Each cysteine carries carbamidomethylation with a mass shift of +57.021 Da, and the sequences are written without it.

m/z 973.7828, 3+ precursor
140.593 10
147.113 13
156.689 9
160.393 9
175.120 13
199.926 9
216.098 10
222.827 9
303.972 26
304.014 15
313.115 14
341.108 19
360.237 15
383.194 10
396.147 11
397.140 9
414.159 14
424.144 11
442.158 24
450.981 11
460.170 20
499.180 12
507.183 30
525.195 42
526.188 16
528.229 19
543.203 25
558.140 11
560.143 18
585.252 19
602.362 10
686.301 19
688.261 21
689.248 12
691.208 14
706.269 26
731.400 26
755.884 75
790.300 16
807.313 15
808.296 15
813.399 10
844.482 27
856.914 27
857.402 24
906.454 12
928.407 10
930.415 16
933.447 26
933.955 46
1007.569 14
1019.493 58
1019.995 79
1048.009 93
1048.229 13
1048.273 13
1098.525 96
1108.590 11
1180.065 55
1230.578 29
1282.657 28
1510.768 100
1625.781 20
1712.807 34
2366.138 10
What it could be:
#1 EDNTTYTGPEVSDPMSSTYIEELGKR (0.99)
Mods: none
Chemical formula: C123H191N31O49S
Calculated monoisotopic mass: 2918.3128 Da
Error: +4.7 ppm
Cleavages seen: 17 of 25
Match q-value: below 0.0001
Measured neutral mass: 2918.327 Da
Identified fragments: 1510.768 -> y(13), 1098.525 -> y(20)^2+, 1048.009 -> y(19)^2+, 1019.995 -> y(18)^2+ isotope, 755.884 -> y(13)^2+, 1019.493 -> y(18)^2+, 1180.065 -> y(21)^2+, 1712.807 -> y(15), 1230.578 -> y(22)^2+, 1282.657 -> y(11), 856.914 -> y(15)^2+, 844.482 -> y(7), 731.400 -> y(6), 706.269 -> b(6)-H2O, 543.203 -> b(5)-H2O, 442.158 -> b(4)-H2O, 460.170 -> b(4), 1625.781 -> y(14), 341.108 -> b(3)-H2O, 528.229 -> int PEVSD, 807.313 -> b(7)-H2O, 360.237 -> y(3), 808.296 -> b(7)-NH3, 1007.569 -> y(8), 175.120 -> y(1), 906.454 -> y(16)^2+, 1108.590 -> y(9), 383.194 -> int GPEV, 813.399 -> y(14)^2+, 216.098 -> int NT, 602.362 -> y(5)

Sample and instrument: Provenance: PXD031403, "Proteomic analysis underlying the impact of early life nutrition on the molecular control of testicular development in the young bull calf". Species sampled: Bos taurus. Recorded for this sample: material: testes parenchyma. The protease here was trypsin. Fragmentation was carried out by HCD, with Q Exactive as the instrument.